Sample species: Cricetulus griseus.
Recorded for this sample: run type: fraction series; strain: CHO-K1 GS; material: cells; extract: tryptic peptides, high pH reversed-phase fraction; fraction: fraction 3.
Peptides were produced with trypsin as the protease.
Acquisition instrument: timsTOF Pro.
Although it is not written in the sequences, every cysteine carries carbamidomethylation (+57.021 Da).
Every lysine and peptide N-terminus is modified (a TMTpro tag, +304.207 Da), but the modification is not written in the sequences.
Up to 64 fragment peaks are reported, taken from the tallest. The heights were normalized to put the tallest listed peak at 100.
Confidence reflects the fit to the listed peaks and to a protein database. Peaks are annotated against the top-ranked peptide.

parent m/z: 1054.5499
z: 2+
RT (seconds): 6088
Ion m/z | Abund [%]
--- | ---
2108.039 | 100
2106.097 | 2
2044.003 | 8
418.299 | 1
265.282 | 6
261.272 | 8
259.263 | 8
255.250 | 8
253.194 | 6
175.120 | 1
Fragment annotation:
mz,ion
418.30,b1
175.12,y1
Call: LPSGSGVASPTTGSAMDIR [low]
Neutral mass: 2107.085 Da